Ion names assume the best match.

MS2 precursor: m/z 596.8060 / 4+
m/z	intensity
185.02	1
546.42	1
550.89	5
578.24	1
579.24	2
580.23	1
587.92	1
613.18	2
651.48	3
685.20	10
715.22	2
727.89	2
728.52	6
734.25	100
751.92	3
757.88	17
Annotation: y14^3+ = 613.18; y15^3+ +D = 651.48; y16^3+ +T = 685.20; y18^3+ +AF = 757.88; b7 or y17^3+ = 734.25
Candidate: LAFTDVSIKNFEEFFNLH[Carbamidomethyl]R
Reliability: 15%
Lower-ranked matches: LAFTDVSIK[Carbamidomethyl]NFEEFFNLHR (10%)
Observed mass: 2383.195 Da

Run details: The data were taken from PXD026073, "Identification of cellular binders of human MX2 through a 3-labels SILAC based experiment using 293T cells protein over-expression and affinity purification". The origin of the sample is Homo sapiens. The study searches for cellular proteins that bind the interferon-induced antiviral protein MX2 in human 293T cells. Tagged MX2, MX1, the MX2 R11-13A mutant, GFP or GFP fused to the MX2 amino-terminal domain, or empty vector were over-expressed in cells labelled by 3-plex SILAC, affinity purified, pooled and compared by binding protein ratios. SILAC-labelled 293T cells transfected with tagged constructs; streptavidin affinity purification; pooled samples on SDS-PAGE, in-gel trypsin digestion; nanoLC C18 reversed phase, Orbitrap Velos Pro, data-dependent Top20 CID. Conditions of this sample: strain: 293T; material: cell lysate; extract: streptavidin affinity purification. Digestion protease: trypsin. Source instrument: LTQ Orbitrap Velos. Fragment m/z values are accurate only to about 0.5.